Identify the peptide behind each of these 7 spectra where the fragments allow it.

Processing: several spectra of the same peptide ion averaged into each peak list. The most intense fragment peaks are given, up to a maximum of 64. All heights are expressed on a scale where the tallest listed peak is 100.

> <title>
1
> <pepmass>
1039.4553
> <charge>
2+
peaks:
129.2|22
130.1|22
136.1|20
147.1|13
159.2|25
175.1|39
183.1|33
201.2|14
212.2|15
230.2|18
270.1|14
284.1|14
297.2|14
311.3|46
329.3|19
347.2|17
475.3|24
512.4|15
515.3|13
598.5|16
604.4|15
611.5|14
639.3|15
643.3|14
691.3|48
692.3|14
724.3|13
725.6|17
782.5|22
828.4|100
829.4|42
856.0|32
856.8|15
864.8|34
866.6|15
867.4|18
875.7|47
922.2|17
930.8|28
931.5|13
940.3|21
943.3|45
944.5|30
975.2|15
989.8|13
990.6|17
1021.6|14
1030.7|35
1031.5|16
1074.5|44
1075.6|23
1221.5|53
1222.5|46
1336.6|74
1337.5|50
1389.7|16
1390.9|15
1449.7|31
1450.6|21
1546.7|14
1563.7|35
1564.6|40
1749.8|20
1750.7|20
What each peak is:
  828.4 y7
  1336.6 y11
  1221.5 y10
  1337.5 y11 M+1
  691.3 y6
  875.7 y14 2+
  1222.5 y10 M+1
  311.3 b3-H2O
  943.3 y8
  1074.5 y9
  829.4 y7 M+1
  1564.6 y13 M+1
  175.1 y1
  1030.7 p-H2O 2+
  1563.7 y13
  183.1 b2-H2O
  1449.7 y12
  159.2 imm W
  475.3 y4
  1075.6 y9 M+1
  782.5 y13 2+
  1450.6 y12 M+1
  1750.7 y14 M+1
  1749.8 y14
  329.3 b3
  347.2 y3
  725.6 y12 2+ or b6-NH3
  866.6 b14 2+ or y14-H2O 2+
  604.4 y5
  692.3 y6 M+1
  201.2 b2
  611.5 y10 2+
  1546.7 y13-NH3
  724.3 b6-H2O
  515.3 b4
Interpretation: VTQWNLDFMDHSEQGDR
Match probability: 99%

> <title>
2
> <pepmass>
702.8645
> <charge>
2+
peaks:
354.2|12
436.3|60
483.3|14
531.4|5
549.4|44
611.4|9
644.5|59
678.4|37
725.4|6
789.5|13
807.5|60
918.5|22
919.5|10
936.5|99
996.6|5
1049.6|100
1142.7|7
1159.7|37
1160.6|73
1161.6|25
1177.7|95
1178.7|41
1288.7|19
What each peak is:
  1049.6 y9
  936.5 y8
  1177.7 y10
  1160.6 y10-NH3
  807.5 y7
  436.3 y4
  644.5 y11-H2O 2+
  549.4 y5
  1178.7 y10 M+1
  678.4 y6
  1161.6 y10-NH3 M+1
  918.5 y8-H2O
  1288.7 y11-NH3
  789.5 y7-H2O
  531.4 y5-H2O
Interpretation: VQQLEEELSTTK
Match probability: 99%

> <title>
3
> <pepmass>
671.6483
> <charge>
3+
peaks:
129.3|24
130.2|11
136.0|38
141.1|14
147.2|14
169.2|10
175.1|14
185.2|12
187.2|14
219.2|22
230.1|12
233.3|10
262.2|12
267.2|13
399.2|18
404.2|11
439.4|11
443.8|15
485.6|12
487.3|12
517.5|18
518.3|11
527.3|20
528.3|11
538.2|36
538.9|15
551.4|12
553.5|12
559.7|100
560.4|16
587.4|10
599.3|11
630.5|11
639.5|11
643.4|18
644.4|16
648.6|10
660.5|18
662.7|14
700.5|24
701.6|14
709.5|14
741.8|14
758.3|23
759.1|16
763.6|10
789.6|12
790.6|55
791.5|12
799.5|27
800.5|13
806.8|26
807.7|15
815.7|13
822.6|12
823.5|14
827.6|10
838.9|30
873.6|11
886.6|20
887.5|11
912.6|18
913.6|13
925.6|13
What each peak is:
  136.0 imm Y
  799.5 y7
  700.5 y6
  912.6 y8
  399.2 y3
  147.2 y1
  701.6 y6 M+1
  823.5 y15 2+
  913.6 y8 M+1
  800.5 y7 M+1
  262.2 y2
  551.4 b10 2+
  439.4 b4
  599.3 y5
Interpretation: YM[Oxidation]GAIDDSTMIVTTVHDK
Match probability: 55%
Other candidates: YMGAIDDSTM[Oxidation]IVTTVHDK, probability 35%

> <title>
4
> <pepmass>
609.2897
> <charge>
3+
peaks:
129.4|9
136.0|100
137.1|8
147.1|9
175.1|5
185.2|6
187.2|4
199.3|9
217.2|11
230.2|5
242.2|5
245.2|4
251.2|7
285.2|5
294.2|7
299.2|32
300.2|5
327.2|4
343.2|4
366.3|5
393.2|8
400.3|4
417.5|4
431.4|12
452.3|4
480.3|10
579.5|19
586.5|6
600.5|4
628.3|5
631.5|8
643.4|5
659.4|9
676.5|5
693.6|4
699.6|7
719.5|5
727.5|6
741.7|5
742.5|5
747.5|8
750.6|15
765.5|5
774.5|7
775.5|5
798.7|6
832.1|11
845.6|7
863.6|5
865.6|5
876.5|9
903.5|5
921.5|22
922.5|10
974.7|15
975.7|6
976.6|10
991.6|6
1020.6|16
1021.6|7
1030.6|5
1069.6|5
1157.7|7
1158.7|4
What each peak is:
  136.0 imm Y
  299.2 a2
  921.5 y7
  579.5 y9 2+
  1020.6 y8
  750.6 y12 2+
  431.4 y3
  832.1 y13 2+
  922.5 y7 M+1
  659.4 y5
  147.1 y1
  1157.7 y9
  294.2 y2
  1021.6 y8 M+1
  774.5 y6
  903.5 y7-H2O
  693.6 y11 2+
  1158.7 y9 M+1
  327.2 b2
Interpretation: YYNDLHVFDLDHFK
Match probability: 99%

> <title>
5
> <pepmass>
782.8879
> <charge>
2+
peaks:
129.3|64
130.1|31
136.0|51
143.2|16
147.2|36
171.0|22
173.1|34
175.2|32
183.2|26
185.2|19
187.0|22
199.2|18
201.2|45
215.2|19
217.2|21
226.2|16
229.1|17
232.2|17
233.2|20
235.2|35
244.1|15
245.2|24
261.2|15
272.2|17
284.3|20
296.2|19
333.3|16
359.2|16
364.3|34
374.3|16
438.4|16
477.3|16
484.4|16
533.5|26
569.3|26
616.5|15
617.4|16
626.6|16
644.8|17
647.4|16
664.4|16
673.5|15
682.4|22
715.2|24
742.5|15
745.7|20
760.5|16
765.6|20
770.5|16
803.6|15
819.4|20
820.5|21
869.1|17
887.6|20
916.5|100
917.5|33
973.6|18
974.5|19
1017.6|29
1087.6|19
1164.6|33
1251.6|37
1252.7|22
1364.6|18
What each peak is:
  916.5 y7
  129.3 y1-H2O
  201.2 b2
  1251.6 y10
  147.2 y1
  173.1 a2
  1164.6 y9
  917.5 y7 M+1
  1017.6 y8
  569.3 y4
  183.2 b2-H2O
  1252.7 y10 M+1
  682.4 y5
  819.4 y6
  296.2 b3-H2O
  1364.6 y11
  664.4 y5-H2O
  438.4 y3
  626.6 y10 2+
  261.2 y2-NH3
Interpretation: VTISFTPHLMC[Carbamidomethyl]MK
Match probability: 99%

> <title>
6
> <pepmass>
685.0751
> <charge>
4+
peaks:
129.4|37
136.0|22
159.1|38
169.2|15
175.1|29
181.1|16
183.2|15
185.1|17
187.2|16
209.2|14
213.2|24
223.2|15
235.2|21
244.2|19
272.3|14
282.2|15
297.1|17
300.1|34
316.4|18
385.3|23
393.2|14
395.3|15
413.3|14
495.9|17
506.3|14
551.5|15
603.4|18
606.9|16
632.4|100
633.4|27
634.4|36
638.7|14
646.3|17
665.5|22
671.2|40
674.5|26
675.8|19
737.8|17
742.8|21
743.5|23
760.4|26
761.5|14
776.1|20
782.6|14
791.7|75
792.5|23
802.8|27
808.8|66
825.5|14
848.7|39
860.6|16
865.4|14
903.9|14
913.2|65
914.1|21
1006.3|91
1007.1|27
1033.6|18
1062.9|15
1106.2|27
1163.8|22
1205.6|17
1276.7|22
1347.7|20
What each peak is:
  632.4 y5
  1006.3 y17 2+
  791.7 y14 2+
  808.8 y21 3+
  913.2 y16 2+
  671.2 y17 3+
  848.7 y15 2+
  159.1 imm W
  175.1 y1
  633.4 y5 M+1
  1106.2 y19 2+
  674.5 y12 2+
  760.4 y6
  1276.7 y11
  1163.8 y20 2+
  742.8 y13 2+
  1347.7 y12
  1033.6 y8
  297.1 b3-H2O
  1205.6 y10
  737.8 y19 3+
  495.9 y13 3+
  187.2 b2
  1062.9 y18 2+
  395.3 b4-NH3
  761.5 y6 M+1
Interpretation: VSQPDSLWENPHAAATSWKPC[Carbamidomethyl]AER
Match probability: 99%

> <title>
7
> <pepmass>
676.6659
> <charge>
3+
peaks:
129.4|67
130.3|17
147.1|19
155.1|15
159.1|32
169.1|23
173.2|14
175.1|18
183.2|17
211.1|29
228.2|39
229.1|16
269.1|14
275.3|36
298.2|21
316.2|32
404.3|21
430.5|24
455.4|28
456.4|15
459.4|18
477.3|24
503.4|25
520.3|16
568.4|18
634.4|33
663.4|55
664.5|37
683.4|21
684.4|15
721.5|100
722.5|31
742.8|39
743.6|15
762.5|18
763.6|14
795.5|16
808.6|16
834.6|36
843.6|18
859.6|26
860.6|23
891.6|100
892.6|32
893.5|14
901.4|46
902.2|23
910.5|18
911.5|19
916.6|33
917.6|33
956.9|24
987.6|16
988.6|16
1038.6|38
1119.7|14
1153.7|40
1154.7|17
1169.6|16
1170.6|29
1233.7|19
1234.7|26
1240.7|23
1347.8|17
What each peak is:
  663.4 y5
  901.4 y15 2+
  228.2 b2
  742.8 y13 2+
  275.3 y2
  916.6 y8
  159.1 imm W
  211.1 b2-NH3
  859.6 y7
  430.5 y7 2+
  477.3 y4
  683.4 b12 2+
  147.1 y1
  1233.7 y11
  910.5 b7
  762.5 y6
  987.6 y9
  795.5 b6
  1169.6 b10
Interpretation: VQWMHIDMAGPVWSDKK
Match probability: 99%

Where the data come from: Material from Zea mays was analysed. Method used for fragmentation: HCD. Fragment masses are of low resolution, good to about 0.5 m/z.